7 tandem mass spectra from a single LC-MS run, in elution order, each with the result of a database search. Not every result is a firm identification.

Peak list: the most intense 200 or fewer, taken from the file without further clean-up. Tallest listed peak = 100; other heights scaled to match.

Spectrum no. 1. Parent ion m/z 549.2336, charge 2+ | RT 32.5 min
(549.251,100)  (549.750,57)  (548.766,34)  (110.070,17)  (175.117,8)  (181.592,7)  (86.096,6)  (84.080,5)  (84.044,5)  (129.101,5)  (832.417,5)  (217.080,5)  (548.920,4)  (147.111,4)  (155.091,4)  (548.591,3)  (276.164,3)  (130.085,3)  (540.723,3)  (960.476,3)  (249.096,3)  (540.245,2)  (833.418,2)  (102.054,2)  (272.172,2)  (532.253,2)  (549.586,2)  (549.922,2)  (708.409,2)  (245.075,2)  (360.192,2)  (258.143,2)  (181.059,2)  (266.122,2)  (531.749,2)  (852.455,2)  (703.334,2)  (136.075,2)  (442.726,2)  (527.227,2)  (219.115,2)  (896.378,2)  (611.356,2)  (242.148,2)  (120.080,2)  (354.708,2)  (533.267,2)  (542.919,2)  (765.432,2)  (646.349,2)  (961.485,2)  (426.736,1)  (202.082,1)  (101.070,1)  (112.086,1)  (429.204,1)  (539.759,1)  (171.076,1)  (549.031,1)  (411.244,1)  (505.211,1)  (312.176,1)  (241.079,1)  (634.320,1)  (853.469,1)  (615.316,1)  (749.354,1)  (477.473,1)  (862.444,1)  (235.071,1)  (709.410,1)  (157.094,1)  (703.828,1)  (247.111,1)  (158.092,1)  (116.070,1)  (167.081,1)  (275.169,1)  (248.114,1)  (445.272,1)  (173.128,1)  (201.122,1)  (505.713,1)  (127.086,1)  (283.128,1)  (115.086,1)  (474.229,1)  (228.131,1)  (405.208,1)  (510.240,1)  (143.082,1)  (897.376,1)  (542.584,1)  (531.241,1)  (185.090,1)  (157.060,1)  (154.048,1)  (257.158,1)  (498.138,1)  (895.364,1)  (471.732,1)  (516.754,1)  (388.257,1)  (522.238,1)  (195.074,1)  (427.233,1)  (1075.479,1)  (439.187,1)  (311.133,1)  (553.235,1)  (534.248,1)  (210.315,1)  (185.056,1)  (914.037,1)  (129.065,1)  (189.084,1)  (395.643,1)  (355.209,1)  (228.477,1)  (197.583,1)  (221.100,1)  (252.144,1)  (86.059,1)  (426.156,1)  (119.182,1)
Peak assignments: 147.111: y1, 275.169: y2, 388.257: y3, 634.320: y5, 749.354: y6, 896.378: y7, 202.082: b2, 129.101: y1-H2O, 130.085: y1-NH3, 257.158: y2-H2O, 258.143: y2-NH3, 185.056: b2-NH3, 540.723: parent-NH3 2+, 84.044: immonium Q-NH3, 84.080: immonium K-NH3, 86.096: immonium L/I, 101.070: immonium Q, 897.376: y7 13C
Rank 1: SNM(+15.99)DDMLQK
Estimated probability: 90%
Mass error: -0.2 ppm | Cleavages seen: 6 of 8 | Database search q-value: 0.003 | Cleavage: one end was not made by the enzyme | Stretches of unproven order: S1-N2, D5-M6

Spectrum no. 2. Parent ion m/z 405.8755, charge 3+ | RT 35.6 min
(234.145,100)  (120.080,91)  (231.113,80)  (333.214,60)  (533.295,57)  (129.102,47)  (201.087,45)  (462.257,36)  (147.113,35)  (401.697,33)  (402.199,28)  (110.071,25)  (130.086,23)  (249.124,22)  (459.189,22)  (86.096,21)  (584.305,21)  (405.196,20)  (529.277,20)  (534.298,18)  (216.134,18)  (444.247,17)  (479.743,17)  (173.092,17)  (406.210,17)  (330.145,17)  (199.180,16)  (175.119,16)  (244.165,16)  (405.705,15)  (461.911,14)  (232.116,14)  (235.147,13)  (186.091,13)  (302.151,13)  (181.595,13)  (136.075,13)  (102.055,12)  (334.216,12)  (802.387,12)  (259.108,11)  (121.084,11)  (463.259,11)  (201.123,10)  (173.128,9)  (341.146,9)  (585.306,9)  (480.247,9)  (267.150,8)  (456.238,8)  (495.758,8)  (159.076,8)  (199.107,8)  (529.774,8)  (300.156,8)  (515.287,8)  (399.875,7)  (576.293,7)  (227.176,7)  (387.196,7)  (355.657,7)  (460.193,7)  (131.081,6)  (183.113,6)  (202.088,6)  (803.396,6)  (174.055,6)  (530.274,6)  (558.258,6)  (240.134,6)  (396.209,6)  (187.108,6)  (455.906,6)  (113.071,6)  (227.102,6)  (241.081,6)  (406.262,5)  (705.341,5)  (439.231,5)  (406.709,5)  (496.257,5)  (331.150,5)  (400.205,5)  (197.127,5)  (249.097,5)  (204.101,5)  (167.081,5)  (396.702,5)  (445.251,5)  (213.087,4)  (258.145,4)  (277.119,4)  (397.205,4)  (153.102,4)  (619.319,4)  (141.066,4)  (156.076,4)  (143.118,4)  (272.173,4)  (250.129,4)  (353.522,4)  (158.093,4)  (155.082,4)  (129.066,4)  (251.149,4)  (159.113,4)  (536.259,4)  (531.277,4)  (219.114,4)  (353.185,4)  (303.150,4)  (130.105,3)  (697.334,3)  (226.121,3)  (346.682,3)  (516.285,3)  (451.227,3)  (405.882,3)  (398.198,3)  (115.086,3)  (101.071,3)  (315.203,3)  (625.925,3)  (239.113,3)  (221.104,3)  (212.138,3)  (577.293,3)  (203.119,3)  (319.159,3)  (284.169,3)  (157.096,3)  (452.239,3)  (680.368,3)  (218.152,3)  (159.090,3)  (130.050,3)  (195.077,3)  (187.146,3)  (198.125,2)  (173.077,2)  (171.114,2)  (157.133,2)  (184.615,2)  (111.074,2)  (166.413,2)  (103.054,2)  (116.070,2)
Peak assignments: 175.119: y1, 439.231: y3, 576.293: y4, 705.341: y5, 802.387: y6, 401.697: y6 2+, 451.227: y7 2+, 479.743: y8 2+, 529.277: y9 2+, 353.185: y9 3+, 159.076: b2, 258.145: b3, 158.093: y1-NH3, 141.066: b2-H2O, 240.134: b3-H2O, 131.081: a2, 399.875: parent-H2O 3+, 102.055: immonium E, 110.071: immonium H, 136.075: immonium Y, 111.074: immonium H 13C, 353.522: y9 3+ 13C, 402.199: y6 2+ 13C, 480.247: y8 2+ 13C, 529.774: y9 2+ 13C, 530.274: y9 2+ 13C2, 577.293: y4 13C, 803.396: y6 13C
Rank 1: GTVGVPEHTYR
Estimated probability: 90%
Mass error: +0.2 ppm | Cleavages seen: 8 of 10 | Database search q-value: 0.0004 | Cleavage: one end was not made by the enzyme | Stretches of unproven order: G1-T2, T9-Y10

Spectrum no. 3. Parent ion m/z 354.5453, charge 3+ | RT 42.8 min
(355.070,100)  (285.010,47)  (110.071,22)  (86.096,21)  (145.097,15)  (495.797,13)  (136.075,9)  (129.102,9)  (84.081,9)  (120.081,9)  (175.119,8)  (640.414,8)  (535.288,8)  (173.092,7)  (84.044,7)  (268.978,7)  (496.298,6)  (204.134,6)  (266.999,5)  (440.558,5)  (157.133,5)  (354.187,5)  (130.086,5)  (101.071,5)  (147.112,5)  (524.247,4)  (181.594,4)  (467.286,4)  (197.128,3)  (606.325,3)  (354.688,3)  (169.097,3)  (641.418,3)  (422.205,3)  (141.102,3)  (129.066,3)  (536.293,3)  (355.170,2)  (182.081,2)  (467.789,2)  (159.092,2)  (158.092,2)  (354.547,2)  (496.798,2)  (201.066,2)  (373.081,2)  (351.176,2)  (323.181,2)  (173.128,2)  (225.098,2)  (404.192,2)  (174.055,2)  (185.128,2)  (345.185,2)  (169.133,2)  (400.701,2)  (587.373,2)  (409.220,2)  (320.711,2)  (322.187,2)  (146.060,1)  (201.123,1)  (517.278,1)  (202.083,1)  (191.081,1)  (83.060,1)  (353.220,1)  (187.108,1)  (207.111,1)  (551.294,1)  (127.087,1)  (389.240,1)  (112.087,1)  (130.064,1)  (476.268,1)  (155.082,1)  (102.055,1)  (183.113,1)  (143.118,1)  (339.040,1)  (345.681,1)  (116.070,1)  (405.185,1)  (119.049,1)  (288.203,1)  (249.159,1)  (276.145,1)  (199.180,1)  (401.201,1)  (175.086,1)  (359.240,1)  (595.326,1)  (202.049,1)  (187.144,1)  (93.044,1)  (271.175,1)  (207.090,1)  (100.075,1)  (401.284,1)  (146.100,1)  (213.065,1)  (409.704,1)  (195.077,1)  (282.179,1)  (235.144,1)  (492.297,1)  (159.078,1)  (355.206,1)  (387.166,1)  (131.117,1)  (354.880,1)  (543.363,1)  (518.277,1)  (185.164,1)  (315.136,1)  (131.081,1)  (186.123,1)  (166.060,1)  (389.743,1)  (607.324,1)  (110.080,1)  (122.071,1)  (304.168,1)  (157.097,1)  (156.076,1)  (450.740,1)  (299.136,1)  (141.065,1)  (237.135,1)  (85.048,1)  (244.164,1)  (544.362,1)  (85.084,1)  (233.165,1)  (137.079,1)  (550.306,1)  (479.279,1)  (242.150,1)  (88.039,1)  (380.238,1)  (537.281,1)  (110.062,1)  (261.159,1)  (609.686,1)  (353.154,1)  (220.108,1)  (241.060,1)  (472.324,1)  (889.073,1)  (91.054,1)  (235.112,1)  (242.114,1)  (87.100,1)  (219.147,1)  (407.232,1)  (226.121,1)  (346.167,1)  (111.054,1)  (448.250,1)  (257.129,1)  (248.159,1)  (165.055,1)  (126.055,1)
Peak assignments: 175.119: y1, 288.203: y2, 359.240: y3, 472.324: y4, 543.363: y5, 640.414: y6, 320.711: y6 2+, 389.240: y7 2+, 467.286: y9 2+, 495.797: y10 2+, 129.066: b2, 271.175: y2-NH3, 111.054: b2-H2O, 101.071: a2, 158.092: a3, 354.547: parent 3+, 282.179: internal PAI, 351.176: internal GGVH, 353.220: internal PAIA, 86.096: immonium L/I, 110.071: immonium H, 112.087: immonium R-NH3, 87.100: immonium L/I 13C, 354.880: parent 3+ 13C, 389.743: y7 2+ 13C, 467.789: y9 2+ 13C, 496.298: y10 2+ 13C, 496.798: y10 2+ 13C2, 641.418: y6 13C
Rank 1: AGGVHPAIALR
Estimated probability: 95%
Mass error: -0.1 ppm | Cleavages seen: 9 of 10 | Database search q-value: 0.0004 | Cleavage: one end was not made by the enzyme | Stretches of unproven order: G3-V4

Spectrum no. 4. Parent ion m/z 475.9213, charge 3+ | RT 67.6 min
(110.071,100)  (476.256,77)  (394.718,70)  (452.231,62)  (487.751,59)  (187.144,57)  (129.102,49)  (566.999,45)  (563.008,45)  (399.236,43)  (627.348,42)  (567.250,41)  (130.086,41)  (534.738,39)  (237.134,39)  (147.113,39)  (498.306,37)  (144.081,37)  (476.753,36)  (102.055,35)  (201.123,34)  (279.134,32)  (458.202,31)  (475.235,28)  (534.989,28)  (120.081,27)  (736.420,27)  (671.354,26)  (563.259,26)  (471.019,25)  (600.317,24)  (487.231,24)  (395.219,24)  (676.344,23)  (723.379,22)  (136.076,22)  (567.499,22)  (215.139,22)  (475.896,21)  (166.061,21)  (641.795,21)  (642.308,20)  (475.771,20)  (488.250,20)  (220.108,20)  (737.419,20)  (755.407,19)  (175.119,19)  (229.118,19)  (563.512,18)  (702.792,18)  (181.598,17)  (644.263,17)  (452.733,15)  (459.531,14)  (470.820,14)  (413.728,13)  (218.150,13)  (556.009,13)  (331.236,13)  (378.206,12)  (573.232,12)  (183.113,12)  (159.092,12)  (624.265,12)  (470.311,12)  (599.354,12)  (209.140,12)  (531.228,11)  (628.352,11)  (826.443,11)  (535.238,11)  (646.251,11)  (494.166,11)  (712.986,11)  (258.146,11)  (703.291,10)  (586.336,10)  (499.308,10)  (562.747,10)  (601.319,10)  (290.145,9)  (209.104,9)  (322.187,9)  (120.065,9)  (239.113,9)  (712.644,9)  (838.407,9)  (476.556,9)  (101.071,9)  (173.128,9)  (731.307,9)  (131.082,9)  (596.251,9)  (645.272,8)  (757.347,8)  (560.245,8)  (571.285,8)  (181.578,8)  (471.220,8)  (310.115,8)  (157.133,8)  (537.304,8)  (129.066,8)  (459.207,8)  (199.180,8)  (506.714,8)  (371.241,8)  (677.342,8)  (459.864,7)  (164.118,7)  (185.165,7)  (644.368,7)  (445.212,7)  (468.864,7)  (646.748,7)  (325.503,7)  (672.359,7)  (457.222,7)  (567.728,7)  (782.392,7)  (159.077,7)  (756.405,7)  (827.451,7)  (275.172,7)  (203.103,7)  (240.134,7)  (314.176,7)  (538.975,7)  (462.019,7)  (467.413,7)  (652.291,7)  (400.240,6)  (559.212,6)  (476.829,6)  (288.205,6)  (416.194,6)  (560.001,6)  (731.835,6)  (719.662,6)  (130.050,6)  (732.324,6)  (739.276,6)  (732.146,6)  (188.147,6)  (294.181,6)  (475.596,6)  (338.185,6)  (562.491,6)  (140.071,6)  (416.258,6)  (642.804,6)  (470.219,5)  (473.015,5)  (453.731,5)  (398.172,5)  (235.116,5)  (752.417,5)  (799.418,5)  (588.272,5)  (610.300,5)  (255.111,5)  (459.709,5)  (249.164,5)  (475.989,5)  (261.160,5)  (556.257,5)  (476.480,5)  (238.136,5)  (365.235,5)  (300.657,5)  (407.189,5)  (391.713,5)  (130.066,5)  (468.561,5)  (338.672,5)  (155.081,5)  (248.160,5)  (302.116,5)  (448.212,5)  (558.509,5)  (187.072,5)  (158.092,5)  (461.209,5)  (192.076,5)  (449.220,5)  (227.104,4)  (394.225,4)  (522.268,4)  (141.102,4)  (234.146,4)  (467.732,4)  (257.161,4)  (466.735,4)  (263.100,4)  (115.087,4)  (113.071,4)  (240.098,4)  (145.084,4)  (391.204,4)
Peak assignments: 279.134: y2, 416.194: y3, 487.231: y4, 600.317: y5, 671.354: y6, 799.418: y7, 399.236: b3, 498.306: b4, 627.348: b5, 314.176: b5 2+, 755.407: b6, 378.206: b6 2+, 826.443: b7, 413.728: b7 2+, 782.392: y7-NH3, 371.241: a3, 470.311: a4, 599.354: a5, 322.187: internal LAH, 101.071: immonium Q, 102.055: immonium E, 110.071: immonium H, 136.076: immonium Y, 400.240: b3 13C, 499.308: b4 13C, 601.319: y5 13C, 628.352: b5 13C, 672.359: y6 13C, 756.405: b6 13C, 827.451: b7 13C
Rank 1: RIEVEQALAHPY
Estimated probability: 99%
Mass error: +0.6 ppm | Cleavages seen: 8 of 11 | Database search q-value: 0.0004 | Cleavage: one end was not made by the enzyme | Stretches of unproven order: R1-E3, P11-Y12

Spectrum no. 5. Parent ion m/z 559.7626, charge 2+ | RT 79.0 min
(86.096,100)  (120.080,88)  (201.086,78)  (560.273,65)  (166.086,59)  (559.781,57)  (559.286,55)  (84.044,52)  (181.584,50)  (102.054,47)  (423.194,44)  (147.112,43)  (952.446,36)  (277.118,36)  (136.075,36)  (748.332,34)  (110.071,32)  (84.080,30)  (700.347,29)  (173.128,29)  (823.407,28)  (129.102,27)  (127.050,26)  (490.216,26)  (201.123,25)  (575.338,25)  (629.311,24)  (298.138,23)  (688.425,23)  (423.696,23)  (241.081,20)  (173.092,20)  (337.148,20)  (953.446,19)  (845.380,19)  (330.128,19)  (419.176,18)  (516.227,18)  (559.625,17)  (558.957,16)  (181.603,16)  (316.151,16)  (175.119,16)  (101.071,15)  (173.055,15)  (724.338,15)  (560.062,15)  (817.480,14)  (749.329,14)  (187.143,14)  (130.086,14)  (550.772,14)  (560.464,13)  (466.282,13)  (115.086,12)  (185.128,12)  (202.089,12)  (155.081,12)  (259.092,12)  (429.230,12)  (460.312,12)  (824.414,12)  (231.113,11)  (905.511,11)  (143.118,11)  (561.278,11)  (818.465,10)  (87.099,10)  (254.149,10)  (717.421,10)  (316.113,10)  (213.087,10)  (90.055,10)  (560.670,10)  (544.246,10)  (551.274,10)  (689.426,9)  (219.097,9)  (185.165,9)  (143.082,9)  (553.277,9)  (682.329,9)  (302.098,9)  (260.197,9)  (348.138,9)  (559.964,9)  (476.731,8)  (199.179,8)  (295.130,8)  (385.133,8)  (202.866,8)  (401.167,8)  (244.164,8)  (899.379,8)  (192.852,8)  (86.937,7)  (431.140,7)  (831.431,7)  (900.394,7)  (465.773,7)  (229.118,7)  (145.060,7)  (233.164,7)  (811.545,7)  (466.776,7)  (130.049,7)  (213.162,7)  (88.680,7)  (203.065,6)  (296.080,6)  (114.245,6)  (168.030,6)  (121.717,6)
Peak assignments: 90.055: y1, 219.097: y2, 348.138: y3, 419.176: y4, 490.216: y5, 201.086: b2, 316.113: b3, 516.227: b5, 629.311: b6, 700.347: b7, 330.128: y3-H2O, 401.167: y4-H2O, 385.133: b4-H2O, 173.092: a2, 298.138: internal DSL-H2O, 316.151: internal DSL, 429.230: internal DSLL, 84.044: immonium E-H2O, 86.096: immonium L/I, 102.054: immonium E, 87.099: immonium L/I 13C, 202.089: b2 13C
Rank 1: AEDSLLAAEEA
Estimated probability: 99%
Mass error: -2.9 ppm | Cleavages seen: 8 of 10 | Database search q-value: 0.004 | Cleavage: one end was not made by the enzyme | Stretches of unproven order: A1-E2, S4-L5

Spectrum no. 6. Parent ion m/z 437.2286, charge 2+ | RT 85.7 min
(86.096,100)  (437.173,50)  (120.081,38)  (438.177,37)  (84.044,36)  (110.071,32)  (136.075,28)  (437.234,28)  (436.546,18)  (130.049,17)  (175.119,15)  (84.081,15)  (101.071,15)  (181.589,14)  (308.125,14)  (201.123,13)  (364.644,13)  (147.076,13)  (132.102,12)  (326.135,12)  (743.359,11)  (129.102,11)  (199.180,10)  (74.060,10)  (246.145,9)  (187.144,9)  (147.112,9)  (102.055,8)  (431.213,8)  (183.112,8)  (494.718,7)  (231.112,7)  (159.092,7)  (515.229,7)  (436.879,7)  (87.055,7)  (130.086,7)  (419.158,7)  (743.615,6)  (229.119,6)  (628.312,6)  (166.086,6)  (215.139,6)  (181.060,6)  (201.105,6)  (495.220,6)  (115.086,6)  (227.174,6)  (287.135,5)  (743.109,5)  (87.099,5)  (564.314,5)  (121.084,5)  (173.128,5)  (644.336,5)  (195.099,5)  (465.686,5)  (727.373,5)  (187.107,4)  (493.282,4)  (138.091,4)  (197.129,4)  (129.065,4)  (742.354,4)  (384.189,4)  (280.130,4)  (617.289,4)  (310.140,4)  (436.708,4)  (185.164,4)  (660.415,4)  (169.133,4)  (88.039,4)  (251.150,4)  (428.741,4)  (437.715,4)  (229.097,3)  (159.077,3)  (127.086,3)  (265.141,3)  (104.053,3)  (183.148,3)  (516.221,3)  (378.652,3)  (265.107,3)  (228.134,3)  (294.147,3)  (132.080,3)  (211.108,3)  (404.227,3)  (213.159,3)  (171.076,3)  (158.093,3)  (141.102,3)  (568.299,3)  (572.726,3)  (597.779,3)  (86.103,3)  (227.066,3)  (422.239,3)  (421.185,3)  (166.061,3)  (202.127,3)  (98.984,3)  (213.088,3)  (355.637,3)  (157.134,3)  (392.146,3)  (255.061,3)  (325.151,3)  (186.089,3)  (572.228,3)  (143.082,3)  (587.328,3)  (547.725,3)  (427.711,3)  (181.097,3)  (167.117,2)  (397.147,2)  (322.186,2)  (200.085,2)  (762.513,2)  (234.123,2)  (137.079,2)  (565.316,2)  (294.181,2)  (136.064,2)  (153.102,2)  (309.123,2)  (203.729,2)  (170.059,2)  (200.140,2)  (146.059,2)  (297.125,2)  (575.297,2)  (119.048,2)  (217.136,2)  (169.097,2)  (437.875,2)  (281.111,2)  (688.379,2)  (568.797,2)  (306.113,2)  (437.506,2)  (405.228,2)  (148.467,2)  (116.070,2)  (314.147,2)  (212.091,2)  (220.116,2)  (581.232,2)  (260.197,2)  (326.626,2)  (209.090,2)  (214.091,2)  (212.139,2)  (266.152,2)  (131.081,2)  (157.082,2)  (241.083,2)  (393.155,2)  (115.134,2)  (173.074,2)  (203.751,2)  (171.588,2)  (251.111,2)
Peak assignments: 132.102: y1, 246.145: y2, 587.328: y5, 159.077: b2, 287.135: b3, 384.189: b4, 515.229: b5, 628.312: b6, 742.354: b7, 228.134: y2-H2O, 229.119: y2-NH3, 74.060: a1, 131.081: a2, 84.044: immonium Q-NH3, 86.096: immonium L/I, 87.055: immonium N, 101.071: immonium Q, 104.053: immonium M, 87.099: immonium L/I 13C
Rank 1: TGQPMINL
Estimated probability: 70%
Other candidates: something unlisted - 30%

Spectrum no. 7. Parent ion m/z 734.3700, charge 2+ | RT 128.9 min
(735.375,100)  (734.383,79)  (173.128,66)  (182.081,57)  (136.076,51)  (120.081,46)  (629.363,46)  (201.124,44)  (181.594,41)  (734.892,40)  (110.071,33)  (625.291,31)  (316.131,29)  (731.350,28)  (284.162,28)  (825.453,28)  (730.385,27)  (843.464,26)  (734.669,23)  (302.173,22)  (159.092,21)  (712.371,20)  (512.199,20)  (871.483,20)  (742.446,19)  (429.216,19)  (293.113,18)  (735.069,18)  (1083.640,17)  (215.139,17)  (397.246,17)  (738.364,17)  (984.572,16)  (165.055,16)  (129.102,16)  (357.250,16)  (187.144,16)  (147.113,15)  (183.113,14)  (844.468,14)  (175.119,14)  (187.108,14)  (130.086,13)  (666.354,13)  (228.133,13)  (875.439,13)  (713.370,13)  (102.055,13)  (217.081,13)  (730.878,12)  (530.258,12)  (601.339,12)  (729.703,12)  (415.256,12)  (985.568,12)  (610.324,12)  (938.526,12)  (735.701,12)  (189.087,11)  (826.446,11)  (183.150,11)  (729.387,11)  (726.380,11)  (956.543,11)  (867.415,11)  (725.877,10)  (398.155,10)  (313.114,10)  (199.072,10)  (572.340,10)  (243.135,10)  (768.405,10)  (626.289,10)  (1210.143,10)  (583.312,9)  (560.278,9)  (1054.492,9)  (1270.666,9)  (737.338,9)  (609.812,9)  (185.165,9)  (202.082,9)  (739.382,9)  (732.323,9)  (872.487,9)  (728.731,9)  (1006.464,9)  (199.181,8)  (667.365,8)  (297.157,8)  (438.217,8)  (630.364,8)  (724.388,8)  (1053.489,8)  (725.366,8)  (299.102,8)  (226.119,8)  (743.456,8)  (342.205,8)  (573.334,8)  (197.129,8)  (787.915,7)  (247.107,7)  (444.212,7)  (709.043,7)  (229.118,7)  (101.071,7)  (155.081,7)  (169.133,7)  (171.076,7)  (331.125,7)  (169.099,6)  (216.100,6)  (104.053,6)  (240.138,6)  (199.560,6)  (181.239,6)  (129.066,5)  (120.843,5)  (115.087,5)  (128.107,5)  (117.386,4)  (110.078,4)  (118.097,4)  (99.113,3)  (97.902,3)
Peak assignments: 182.081: y1, 398.155: y3, 512.199: y4, 625.291: y5, 738.364: y6, 867.415: y7, 1053.489: y8, 201.124: b2, 302.173: b3, 415.256: b4, 601.339: b5, 730.385: b6, 843.464: b7, 956.543: b8, 293.113: y2-H2O, 183.113: b2-H2O, 284.162: b3-H2O, 397.246: b4-H2O, 712.371: b6-H2O, 825.453: b7-H2O, 938.526: b8-H2O, 173.128: a2, 725.366: parent-H2O 2+, 313.114: internal NSE-H2O, 331.125: internal NSE, 429.216: internal IWE, 444.212: internal INSE, 530.258: internal TIWE, 102.055: immonium E, 136.076: immonium Y, 159.092: immonium W, 626.289: y5 13C, 713.370: b6-H2O 13C, 844.468: b7 13C, 1054.492: y8 13C
Rank 1: TVTIWEIINSEY
Estimated probability: 99%
Mass error: -2.6 ppm | Cleavages seen: 9 of 11 | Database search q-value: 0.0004 | Cleavage: one end was not made by the enzyme | Stretches of unproven order: T1-V2, S10-E11

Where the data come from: The sample comes from Homo sapiens. Sample details: material: sural nerve tissue, fresh frozen; extract: RIPA buffer then 8 M urea, Bullet Blender; dose: 10000 µg tissue. Peptides were produced with trypsin as the protease. Fragmentation by HCD; spectra measured on Orbitrap Eclipse.